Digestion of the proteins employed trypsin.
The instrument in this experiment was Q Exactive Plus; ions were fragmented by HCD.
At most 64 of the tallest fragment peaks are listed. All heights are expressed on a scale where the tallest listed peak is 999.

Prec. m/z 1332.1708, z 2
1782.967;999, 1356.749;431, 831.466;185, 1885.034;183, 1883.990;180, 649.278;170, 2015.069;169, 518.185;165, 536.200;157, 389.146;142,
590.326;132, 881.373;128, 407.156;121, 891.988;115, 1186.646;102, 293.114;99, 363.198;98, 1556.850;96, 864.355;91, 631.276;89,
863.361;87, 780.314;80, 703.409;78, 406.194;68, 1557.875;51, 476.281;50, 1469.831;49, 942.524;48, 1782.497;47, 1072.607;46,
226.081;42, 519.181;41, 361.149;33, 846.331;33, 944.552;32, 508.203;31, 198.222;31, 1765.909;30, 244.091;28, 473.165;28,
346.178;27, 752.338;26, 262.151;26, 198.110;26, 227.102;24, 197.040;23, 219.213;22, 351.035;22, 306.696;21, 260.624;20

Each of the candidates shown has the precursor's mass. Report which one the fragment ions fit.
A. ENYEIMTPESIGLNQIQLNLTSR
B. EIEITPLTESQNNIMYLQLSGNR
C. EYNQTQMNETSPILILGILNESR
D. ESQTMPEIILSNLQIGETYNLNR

A, namely ENYEIMTPESIGLNQIQLNLTSR. Match counts for b and y ions: 23 for A, 1 for B, 3 for C and 0 for D.

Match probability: 0.99
Peak assignments: y2 262.151, y3 363.198, y4 476.281, y5 590.326, y6 703.409, y7 831.466, y8 944.552, y9 1072.607, y10 1186.646, y12 1356.749, y13 1469.831, y14 1556.850, y16 1782.967, y16++ 891.988, y17 1883.990, y17++ 942.524, y18 2015.069, b2 244.091, b3 407.156, b4 536.200, b5 649.278, b6 780.314, b7 881.373, y3-NH3 346.178, y16-NH3 1765.909, b2-H2O 226.081, b3-H2O 389.146, b4-H2O 518.185, b4-NH3 519.181, b5-H2O 631.276, b7-H2O 863.361, b7-NH3 864.355, a4 508.203, internal PE 227.102, internal YE 293.114, internal YEI 406.194